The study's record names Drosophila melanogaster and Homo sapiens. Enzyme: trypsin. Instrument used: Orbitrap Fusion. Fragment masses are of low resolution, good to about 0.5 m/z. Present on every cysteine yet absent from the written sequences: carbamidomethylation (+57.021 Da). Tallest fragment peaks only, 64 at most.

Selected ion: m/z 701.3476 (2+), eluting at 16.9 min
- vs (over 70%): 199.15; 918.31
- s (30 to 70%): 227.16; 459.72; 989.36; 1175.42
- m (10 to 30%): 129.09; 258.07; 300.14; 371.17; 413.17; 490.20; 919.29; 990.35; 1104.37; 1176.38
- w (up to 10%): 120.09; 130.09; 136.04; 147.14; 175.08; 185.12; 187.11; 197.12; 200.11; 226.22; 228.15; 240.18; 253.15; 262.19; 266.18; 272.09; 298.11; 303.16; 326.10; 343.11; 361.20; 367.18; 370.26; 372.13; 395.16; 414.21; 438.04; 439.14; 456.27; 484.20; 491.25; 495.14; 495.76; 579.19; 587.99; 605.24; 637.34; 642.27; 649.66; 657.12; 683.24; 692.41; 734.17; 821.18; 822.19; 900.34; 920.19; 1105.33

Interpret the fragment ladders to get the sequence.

The precursor ion at m/z 701.3476 carries charge 2+, so its neutral mass is 1400.681 Da.

y ladder, read from the C-terminal end, beginning with water plus a proton (19.018):
y1 175.08: +156.06 = R
y2 262.19: +87.11 = S
y3 361.20: +99.01 = V
y4 490.20: +129.00 = E
y5 605.24: +115.04 = D
y6 734.17: +128.93 = E
y7 821.18: +87.01 = S
y8 918.31: +97.13 = P
y9 989.36: +71.05 = A
y10 1104.37: +115.01 = D
y11 1175.42: +71.05 = A
Subtract the last y ion from the whole peptide (MH+): 226.27 = a gap (could be E + P, or L/I + L/I, in either order)

Reading the b ions from the N-terminus, with a proton (1.007) as the start:
b2 227.16: +226.15 = a gap (could be E + P, or L/I + L/I, in either order)
b3 298.11: +70.95 = A
b4 413.17: +115.06 = D
b5 484.20: +71.03 = A

Putting the steps together: [gap 226.15]ADAPSEDEVSR. This is not a full sequence.

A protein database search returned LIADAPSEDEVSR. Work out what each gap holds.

LI weighs 226.168, for the gap of 226.15.
Total: 1400.678 Da calculated, 1400.681 Da from the precursor.

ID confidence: confident
Fragment annotation: 918.31 is y_8 | 199.15 is a_2 | 1175.42 is y_11 | 227.16 is b_2 | 459.72 is y_8^2 | 989.36 is y_9 | 919.29 is y_8+i | 1176.38 is y_11+i | 1104.37 is y_10 | 990.35 is y_9+i | 490.20 is y_4 | 413.17 is b_4 | 821.18 is y_7 | 343.11 is y_3-H2O | 456.27 is a_5 | 1105.33 is y_10+i | 175.08 is y_1 | 692.41 is parent-H2O^2 | 298.11 is b_3 | 605.24 is y_5 | 484.20 is b_5 | 262.19 is y_2 | 495.14 is y_9^2 | 361.20 is y_3 | 734.17 is y_6 | 414.21 is b_4+i | 900.34 is y_8-H2O | 491.25 is y_4+i | 395.16 is b_4-H2O | 822.19 is y_7+i